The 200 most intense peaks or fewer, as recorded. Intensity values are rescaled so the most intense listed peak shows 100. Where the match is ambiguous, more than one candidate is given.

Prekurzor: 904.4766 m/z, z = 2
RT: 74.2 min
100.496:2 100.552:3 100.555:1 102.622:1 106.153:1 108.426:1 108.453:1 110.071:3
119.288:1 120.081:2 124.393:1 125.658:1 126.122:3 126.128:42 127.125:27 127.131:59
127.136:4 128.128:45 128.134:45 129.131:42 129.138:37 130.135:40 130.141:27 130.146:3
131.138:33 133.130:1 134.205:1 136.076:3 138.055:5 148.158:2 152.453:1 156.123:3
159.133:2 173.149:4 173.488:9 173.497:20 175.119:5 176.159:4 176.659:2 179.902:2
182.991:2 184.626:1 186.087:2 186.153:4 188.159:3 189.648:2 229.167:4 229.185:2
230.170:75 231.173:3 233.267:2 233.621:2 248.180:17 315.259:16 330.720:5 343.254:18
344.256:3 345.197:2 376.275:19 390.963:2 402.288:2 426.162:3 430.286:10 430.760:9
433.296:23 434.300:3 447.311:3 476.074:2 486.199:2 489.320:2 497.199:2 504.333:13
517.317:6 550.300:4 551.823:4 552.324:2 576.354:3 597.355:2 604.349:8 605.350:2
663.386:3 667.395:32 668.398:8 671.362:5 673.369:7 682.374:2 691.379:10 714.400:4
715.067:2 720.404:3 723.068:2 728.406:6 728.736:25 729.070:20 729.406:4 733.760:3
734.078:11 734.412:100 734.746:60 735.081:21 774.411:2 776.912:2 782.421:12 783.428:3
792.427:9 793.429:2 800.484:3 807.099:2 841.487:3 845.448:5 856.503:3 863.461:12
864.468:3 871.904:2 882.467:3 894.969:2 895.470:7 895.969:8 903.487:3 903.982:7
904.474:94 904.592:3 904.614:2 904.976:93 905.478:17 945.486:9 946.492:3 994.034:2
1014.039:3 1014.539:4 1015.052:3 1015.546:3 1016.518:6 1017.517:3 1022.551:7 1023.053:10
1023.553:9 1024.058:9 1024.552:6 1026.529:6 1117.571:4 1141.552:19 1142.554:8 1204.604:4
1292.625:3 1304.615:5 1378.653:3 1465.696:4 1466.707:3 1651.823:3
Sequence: [TMT6plex]-LSSSSTAYDYAGK[TMT6plex], near certain, 99%
Modified residues: a TMT 6/10/11-plex tag on the N-terminus and a TMT 6/10/11-plex tag on K13; Elemental formula: C74[13C]8H128N16[15N]2O27; Bond coverage: 12 of 12; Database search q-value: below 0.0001; Observed mass: 1806.939 Da
Peak annotations: y1 376.275, y2 433.296, y3 504.333, y4 667.395, y5 782.421, y6 945.486, y7 1016.518, y8 1117.571, y9 1204.604, y11 1378.653, y12 1465.696, b1 343.254, b2 430.286, b3 517.317, b4 604.349, b5 691.379, b6 792.427, b7 863.461, b8 1026.529, b9 1141.552, b10 1304.615, b5-H2O 673.369, b6-H2O 774.411, b7-H2O 845.448, a1 315.259, a2 402.288, a3 489.320, a4 576.354, a5 663.386, precursor-H2O++ 895.470, precursor-NH3++ 895.969, precursor++ 904.474, imm(Y) 136.076, tag ion 230.170, reporter 126.122, reporter 126.128, reporter 127.125, reporter 127.131, reporter 127.136, reporter 128.128, reporter 128.134, reporter 129.131, reporter 129.138, reporter 130.135, reporter 130.141, reporter 130.146, reporter 131.138, tag ion isotope 231.173, b1 isotope 344.256, y2 isotope 434.300, b4 isotope 605.350, y4 isotope 668.398, y5 isotope 783.428, b6 isotope 793.429, b7 isotope 864.468, precursor++ isotope 904.976, precursor++ 2nd isotope 905.478, y6 isotope 946.492, y7 isotope 1017.517, b9 isotope 1142.554, y12 isotope 1466.707

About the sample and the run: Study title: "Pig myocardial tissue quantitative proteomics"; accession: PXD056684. The sample derives from Sus scrofa domesticus. Sample details: strain: Large White; material: myocardial tissue. Proteolysis: trypsin. MS2 spectra: HCD, acquired on Orbitrap Fusion.